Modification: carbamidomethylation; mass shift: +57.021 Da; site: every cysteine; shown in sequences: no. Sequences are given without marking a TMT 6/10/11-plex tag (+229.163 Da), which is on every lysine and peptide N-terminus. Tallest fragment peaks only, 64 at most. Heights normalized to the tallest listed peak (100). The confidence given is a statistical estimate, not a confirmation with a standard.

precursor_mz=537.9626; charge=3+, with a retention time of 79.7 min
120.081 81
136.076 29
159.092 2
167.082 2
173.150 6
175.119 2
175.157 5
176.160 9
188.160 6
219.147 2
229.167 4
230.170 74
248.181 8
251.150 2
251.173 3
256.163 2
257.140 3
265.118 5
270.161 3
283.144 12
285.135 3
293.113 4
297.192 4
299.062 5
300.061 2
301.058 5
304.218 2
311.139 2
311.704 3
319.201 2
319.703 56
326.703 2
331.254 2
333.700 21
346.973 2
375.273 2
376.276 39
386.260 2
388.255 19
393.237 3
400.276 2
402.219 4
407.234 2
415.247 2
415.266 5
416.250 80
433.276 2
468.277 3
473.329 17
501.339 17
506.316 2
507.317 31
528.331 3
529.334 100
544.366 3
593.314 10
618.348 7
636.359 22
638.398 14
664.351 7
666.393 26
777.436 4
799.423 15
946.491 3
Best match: WLHFYEMK - 99%
PTMs: only the fixed ones
Elemental formula: C73[13C]8H116N14[15N]2O16S
Mass error: -1.6 ppm
Backbone bonds with an ion: 7 of 7
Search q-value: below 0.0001
Measured neutral mass: 1610.866 Da
Stretches of unproven order: none
Explained peaks:
| m/z | ion |
|---|---|
| 376.276 | y1 |
| 507.317 | y2 |
| 636.359 | y3 |
| 799.423 | y4 |
| 946.491 | y5 |
| 416.250 | b1 |
| 529.334 | b2 |
| 666.393 | b3 |
| 333.700 | b3^2 |
| 407.234 | b4^2 |
| 618.348 | y3-H2O |
| 388.255 | a1 |
| 501.339 | a2 |
| 638.398 | a3 |
| 251.150 | internal-LH |
| 257.140 | internal-HF-CO |
| 265.118 | internal-YE-CO |
| 283.144 | internal-FY-CO |
| 285.135 | internal-HF |
| 293.113 | internal-YE |
| 311.139 | internal-FY |
| 120.081 | imm F |
| 136.076 | imm Y |
| 159.092 | imm W |
| 230.170 | intact tag |

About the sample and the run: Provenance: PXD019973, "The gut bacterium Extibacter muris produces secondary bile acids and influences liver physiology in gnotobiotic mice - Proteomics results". Origin (species): Mus musculus. Recorded for this sample: material: liver. The proteins had been digested by trypsin. Mass spectrometer: Q Exactive HF.